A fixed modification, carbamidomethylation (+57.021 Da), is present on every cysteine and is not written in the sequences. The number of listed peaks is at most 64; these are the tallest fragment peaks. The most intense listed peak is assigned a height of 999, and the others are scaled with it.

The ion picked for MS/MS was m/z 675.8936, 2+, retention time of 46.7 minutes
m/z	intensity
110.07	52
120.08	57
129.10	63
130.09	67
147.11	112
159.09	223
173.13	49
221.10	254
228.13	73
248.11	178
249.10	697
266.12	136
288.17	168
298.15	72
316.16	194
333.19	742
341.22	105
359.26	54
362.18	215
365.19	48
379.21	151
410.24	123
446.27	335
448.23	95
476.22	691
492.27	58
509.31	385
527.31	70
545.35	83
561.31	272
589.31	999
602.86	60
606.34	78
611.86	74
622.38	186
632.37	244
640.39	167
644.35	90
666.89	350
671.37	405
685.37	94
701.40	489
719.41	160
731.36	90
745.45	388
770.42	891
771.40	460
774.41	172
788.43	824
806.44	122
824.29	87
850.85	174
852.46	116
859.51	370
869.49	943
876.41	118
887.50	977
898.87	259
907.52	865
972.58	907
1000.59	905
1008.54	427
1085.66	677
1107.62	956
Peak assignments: b5-NH3 at 589.31 | b8-H2O at 887.50 | y8 at 972.58 | b9-H2O at 1000.59 | b7-H2O at 788.43 | y2 at 333.19 | b2-NH3 at 249.10 | b4-NH3 at 476.22 | y9 at 1085.66 | b6-H2O at 701.40 | y6 at 745.45 | parent-H2O++ at 666.89 | y3 at 446.27 | y5 at 632.37 | imm W at 159.09 | b3-NH3 at 362.18 | y2-NH3 at 316.16 | b2-H2O at 248.11 | b6 at 719.41 | b3 at 379.21 | b2 at 266.12 | b7 at 806.44 | y1 at 147.11 | internal LNL at 341.22 | b5 at 606.34 | y10++ at 611.86 | internal LN at 228.13 | y1-NH3 at 130.09 | y1-H2O at 129.10 | y10-H2O++ at 602.86 | imm H at 110.07 | internal HLN at 365.19
Matches: {"QHLNLLSVIWK": "99%"}
Modifications: none; Chemical formula: C64H103N17O15; Theoretical neutral mass: 1349.7820 Da; Error: -6.9 ppm; Intensity explained: 57%; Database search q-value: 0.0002; Neutral mass: 1349.773 Da; Residues the ladder does not order: N4-L5

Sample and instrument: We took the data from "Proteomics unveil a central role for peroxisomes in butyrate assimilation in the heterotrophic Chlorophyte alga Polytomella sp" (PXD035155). The sample comes from Polytomella sp. SAG 198.80. Sample details: strain: SAG 198.80; material: cells; medium: HAP medium with acetate (1 gC/L); time: exponential growth phase. Digestion: trypsin. Mass spectrometer: Q Exactive HF.